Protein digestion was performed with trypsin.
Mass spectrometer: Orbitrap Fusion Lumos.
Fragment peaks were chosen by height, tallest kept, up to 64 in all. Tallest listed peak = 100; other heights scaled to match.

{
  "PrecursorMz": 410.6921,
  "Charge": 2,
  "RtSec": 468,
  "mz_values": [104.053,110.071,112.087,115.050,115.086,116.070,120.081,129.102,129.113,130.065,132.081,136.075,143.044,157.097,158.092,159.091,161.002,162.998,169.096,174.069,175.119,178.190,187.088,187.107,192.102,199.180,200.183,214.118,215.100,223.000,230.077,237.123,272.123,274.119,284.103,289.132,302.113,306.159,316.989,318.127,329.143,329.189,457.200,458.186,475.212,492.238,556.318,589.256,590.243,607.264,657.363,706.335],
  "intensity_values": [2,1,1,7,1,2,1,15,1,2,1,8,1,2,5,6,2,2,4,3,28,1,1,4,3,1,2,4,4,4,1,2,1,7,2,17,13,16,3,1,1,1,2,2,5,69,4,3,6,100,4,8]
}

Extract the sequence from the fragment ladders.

Taking the precursor at m/z 410.6921 with its charge of 2+, we get a neutral mass of 819.370 Da.

The y series is read from the C-terminus and starts from water plus a proton (19.018):
y1 175.119: +156.101 = R
y2 306.159: +131.040 = M
y3 492.238: +186.079 = W
y4 607.264: +115.026 = D
y5 706.335: +99.071 = V
From the end of the y ladder to the whole peptide (MH+): 114.04 = maybe N, or G + G

For the b series, read from the N-terminus and start from a proton (1.007):
b? 115.050: +114.043 = maybe N, or G + G
b? 214.118: +99.068 = V
b? 329.143: +115.025 = D
How far from the last b ion to MH+ minus water? 473.22 = residues not identified by this step

That gives {114.043}VDWMR; these steps do not settle the rest.

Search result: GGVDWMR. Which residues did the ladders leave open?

114.043 Da is GG, whose residues add up to 114.043.
Whole peptide: calculated 819.370 Da, measured 819.370.

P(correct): 0.98
Ion assignments: 175.12 y1, 306.16 y2, 492.24 y3, 607.26 y4, 706.34 y5, 115.05 b2, 214.12 b3, 329.14 b4, 158.09 y1-NH3, 289.13 y2-NH3, 475.21 y3-NH3, 589.26 y4-H2O, 590.24 y4-NH3, 129.10 int GV-CO, 157.10 int GV, 187.11 int VD-CO, 215.10 int VD, 272.12 int GVD, 274.12 int DW-CO, 302.11 int DW, 318.13 int WM, 104.05 immonium M, 112.09 immonium R-NH3, 129.11 immonium R, 159.09 immonium W